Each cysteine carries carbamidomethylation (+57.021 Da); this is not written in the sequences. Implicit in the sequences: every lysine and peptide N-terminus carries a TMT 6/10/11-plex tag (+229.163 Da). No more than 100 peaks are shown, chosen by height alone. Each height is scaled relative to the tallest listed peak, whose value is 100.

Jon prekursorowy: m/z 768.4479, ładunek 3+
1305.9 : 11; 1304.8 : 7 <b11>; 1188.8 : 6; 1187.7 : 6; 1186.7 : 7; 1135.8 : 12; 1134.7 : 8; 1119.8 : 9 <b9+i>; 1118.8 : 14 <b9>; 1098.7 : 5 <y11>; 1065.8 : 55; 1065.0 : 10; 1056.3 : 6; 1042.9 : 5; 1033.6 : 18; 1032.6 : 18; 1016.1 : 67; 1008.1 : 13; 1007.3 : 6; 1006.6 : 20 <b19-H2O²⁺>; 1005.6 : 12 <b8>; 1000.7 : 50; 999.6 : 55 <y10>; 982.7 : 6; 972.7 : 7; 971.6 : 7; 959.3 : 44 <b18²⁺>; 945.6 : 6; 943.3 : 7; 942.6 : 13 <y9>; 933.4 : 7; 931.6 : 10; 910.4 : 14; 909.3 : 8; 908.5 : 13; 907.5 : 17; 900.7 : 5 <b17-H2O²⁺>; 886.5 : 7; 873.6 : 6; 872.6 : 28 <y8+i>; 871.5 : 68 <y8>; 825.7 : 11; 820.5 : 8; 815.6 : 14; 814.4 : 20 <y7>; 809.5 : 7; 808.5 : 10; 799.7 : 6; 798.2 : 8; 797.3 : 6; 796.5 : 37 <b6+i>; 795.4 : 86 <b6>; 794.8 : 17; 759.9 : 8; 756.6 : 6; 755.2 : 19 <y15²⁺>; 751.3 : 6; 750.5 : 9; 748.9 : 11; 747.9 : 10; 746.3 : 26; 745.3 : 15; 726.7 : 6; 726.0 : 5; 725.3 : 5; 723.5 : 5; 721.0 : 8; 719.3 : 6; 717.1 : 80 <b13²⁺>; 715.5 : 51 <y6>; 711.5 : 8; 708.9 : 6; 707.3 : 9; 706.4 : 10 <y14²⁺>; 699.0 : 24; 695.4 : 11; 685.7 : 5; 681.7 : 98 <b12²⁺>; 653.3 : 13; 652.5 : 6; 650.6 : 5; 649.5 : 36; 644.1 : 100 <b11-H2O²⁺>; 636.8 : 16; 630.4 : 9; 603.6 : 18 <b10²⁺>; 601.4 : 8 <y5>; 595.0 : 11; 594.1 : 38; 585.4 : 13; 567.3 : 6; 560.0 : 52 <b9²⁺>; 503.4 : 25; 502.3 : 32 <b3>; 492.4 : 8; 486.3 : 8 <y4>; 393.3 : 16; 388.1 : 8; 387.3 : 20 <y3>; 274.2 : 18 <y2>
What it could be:
  GSQPPVPLISVGAGVNDVLVR (99%)
Molecular formula: C100[13C]4H176N27[15N]O30; Share of listed intensity explained: 51%; Bond coverage: 15 of 20; Precursor neutral mass: 2302.322 Da

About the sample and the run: The analysed material came from Paratrimastix pyriformis. Experimental condition: material: cells; tmt channels: differential centrifugation subcellular fractions (LOPIT). The protease here was trypsin. The mass spectrometer used was Orbitrap Fusion, with CID as the fragmentation method. Expect fragment mass errors of up to 0.5 m/z.